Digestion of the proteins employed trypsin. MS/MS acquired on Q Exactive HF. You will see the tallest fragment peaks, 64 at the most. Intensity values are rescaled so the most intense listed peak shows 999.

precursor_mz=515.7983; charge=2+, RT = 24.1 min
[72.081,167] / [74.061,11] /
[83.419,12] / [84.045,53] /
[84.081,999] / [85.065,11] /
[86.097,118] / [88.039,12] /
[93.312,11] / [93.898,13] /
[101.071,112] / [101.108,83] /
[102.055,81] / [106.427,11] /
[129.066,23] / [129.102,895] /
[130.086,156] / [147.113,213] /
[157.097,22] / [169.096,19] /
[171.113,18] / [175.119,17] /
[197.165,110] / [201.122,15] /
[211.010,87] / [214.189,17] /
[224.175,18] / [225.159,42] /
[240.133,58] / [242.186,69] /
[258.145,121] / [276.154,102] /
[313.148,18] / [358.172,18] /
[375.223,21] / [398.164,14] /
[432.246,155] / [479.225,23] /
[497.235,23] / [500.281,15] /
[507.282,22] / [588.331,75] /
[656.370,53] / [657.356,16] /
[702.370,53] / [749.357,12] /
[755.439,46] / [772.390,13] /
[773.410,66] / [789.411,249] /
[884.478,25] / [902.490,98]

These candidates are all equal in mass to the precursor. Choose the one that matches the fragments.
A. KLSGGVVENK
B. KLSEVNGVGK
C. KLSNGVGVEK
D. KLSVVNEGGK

Choice C, KLSNGVGVEK.

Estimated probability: 0.99
Peak labels: {"immonium V": 72.081, "immonium E-H2O": 84.045, "immonium K-NH3": 84.081, "immonium L/I": 86.097, "a(1)": 101.108, "immonium E": 102.055, "y(1)-H2O": 129.102, "y(1)-NH3": 130.086, "y(1)": 147.113, "internal GV": 157.097, "internal LS": 201.122, "a(2)": 214.189, "b(2)-H2O": 224.175, "b(2)-NH3": 225.159, "b(2)": 242.186, "y(2)-H2O": 258.145, "y(2)": 276.154, "internal SNGV": 358.172, "y(3)": 375.223, "y(4)": 432.246, "b(5)": 500.281, "precursor-NH3++": 507.282, "y(6)": 588.331, "b(7)": 656.370, "y(7)": 702.370, "b(8)": 755.439, "y(8)": 789.411, "b(9)": 884.478, "y(9)": 902.490}